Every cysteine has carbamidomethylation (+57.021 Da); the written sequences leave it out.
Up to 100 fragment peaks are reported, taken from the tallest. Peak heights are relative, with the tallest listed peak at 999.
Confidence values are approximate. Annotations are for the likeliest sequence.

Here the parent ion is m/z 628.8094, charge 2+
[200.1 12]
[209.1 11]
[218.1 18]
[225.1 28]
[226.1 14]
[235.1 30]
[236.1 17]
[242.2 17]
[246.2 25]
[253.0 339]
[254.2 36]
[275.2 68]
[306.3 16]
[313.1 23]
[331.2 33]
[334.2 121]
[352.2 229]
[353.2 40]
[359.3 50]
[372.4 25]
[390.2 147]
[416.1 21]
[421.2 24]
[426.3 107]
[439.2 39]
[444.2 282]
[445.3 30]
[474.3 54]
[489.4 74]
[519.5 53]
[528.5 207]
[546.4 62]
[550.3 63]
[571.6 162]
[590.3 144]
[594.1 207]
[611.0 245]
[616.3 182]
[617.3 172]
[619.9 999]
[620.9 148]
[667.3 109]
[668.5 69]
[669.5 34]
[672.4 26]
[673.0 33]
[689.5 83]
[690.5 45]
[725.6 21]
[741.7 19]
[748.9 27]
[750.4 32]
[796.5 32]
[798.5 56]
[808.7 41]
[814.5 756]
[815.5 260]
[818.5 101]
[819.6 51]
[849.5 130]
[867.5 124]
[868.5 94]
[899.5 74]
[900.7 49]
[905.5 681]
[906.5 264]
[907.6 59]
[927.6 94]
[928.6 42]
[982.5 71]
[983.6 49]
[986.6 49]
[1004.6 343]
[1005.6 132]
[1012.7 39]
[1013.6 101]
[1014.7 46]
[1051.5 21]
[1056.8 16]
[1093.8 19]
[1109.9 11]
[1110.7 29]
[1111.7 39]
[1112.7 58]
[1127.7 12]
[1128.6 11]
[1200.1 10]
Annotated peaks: y3 +GAK 275.2, y4 +N(+0.98) 390.2, y5 +V 489.4, y6 +T 590.3, y7 +V 689.5, y8 +E 818.5, y9 +S 905.5, y10 +V 1004.6, y11++ +H 571.6, b2 +DH 253.0, b3 +V 352.2, b4 +S 439.2, b6 +EV 667.3, b8 +TV 867.5, b9 +N(+0.98) 982.5, b11 +GA 1110.7, y7-NH3 672.4, y9-H2O++ 444.2, y10-H2O 986.6, b2-H2O 235.1, b3-H2O 334.2, b4-H2O 421.2, b5-H2O 550.3, b7-H2O 750.4, b8-H2O 849.5, a2 225.1, prec-H2O++ 619.9, b3 isotope 353.2, y7 isotope 690.5, y8 isotope 819.6, y9 isotope 906.5, b9 isotope 983.6, y10 isotope 1005.6
Best candidate: DHVSEVTVN(+0.98)GAK - secure
PTMs: deamidation on N9; Error: -0.2 ppm; Matched intensity: 57%

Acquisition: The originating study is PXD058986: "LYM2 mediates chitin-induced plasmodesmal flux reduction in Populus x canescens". The sample comes from Populus tremula x Populus alba. Sample details: strain: INRA 717-1B4; material: leaf; extract: chitin bead affinity pull-down, SDS-PAGE gel slice in-gel tryptic digest. Protein digestion was performed with trypsin. Measured on LTQ Orbitrap Velos. The fragment scans are low resolution (about ±0.5 m/z).